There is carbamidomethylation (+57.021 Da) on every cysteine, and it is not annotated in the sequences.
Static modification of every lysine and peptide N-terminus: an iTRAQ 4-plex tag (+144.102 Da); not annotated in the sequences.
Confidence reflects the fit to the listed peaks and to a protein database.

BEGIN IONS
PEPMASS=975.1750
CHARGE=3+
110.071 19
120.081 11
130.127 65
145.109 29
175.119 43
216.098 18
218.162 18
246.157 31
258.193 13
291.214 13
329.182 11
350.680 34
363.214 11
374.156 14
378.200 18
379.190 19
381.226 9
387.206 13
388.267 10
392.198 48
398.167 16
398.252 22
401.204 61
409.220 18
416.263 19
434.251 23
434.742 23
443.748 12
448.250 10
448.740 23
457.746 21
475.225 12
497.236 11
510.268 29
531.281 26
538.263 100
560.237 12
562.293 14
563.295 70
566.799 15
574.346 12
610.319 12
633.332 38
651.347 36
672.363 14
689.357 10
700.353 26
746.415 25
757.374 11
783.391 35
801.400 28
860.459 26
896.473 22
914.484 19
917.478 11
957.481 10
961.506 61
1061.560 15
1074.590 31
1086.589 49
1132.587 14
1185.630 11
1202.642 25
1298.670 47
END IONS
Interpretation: FAAEHTIFASNTSSLQITNIANATTR (confident, 99%)
Chemical formula: C124[13C]3H203N36[15N]O42
Cleavages seen: 18 of 25
Organism: Mus musculus
Precursor neutral mass: 2922.503 Da
Order taken from the database: F1-A2, N11-L15, A23-T25
Peak labels:
b4: 563.295
y9: 961.506
b6^2+: 401.204
b6-H2O^2+: 392.198
y1: 175.119
y6: 633.332
b6-H2O: 783.391
b5^2+: 350.680
y10: 1074.590
whole tag: 145.109
b6: 801.400
b5: 700.353
y8: 860.459
b8^2+: 531.281
y7: 746.415
y11: 1202.642
b7-H2O^2+: 448.740
b3: 434.251
b7^2+: 457.746
b7: 914.484
immonium H: 110.071
int(NT): 216.098
b8: 1061.560
b9^2+: 566.799
a5: 672.363
b9: 1132.587
y5: 562.293
b10^2+: 610.319
immonium F: 120.081
y11-NH3: 1185.630
int(SLQ): 329.182
b2: 363.214
y4: 448.250

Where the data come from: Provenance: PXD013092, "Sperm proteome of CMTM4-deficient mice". The sample was sourced from Mus musculus. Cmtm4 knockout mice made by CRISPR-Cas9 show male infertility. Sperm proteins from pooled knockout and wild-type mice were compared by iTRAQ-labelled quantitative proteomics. Experimental condition: material: sperm; itraq mix: Cmtm4 knockout and wild type. The digestion used trypsin. MS instrument: Q Exactive.